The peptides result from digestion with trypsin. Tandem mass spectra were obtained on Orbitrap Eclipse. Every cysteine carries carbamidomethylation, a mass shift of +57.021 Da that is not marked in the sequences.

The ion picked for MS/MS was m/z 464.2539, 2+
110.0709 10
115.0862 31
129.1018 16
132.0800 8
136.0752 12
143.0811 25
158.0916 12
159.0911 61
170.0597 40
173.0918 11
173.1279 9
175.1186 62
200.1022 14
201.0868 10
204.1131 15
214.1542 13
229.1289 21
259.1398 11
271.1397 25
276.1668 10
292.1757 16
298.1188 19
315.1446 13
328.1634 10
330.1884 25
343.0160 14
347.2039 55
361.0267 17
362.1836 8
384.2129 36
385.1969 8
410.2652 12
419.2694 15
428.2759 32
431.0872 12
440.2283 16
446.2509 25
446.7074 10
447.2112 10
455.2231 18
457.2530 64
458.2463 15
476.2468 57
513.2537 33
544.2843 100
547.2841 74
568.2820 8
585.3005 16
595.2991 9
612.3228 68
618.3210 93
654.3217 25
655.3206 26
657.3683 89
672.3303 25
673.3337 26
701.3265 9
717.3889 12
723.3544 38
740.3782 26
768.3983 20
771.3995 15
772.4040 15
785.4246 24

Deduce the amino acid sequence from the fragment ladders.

For precursor m/z 464.2539 and charge 2+: neutral mass 926.493 Da.

Starting from water plus a proton (19.018), the y series reads from the C-terminus:
y1 175.1186: +156.1008 = R
y(n) 457.2530: +282.1344 = a gap of unknown composition
y(n) 544.2843: +87.0313 = S
y(n) 657.3683: +113.0840 = L/I
y(n) 785.4246: +128.0563 = Q
Subtract the last y ion from the whole peptide (MH+): 142.08 = a mass that would fit A + A

Reading the b ions from the N-terminus, with a proton (1.007) as the start:
b2 143.0811: +142.0738 = a mass that would fit A + A
b3 271.1397: +128.0586 = Q

The steps fix [gap 142.0738]QLS[gap 282.1344]R, where a mass stands for residues that they leave open. Leu and Ile weigh the same, so both are written L.

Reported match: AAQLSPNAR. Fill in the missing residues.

- AA: calculated 142.074, observed 142.0738
- PNA: calculated 282.133, observed 282.1344
The whole peptide comes to 926.493 Da, against 926.493 measured.

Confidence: high, 99%
Peak annotations: 115.0862 (a2); 143.0811 (b2); 158.0916 (y1-NH3); 175.1186 (y1); 229.1289 (y4++); 271.1397 (b3); 384.2129 (y7-H2O++); 440.2283 (y4-NH3); 457.2530 (y4); 544.2843 (y5); 657.3683 (y6); 768.3983 (y7-NH3); 785.4246 (y7)
Likely interfering peptide: KQAQESVAAEATR [z=3] - 276.1668 (y2); 347.2039 (y3); 476.2468 (y4); 547.2841 (y5); 585.3005 (b5); 618.3210 (y6); 672.3303 (b6); 717.3889 (y7); 771.3995 (b7)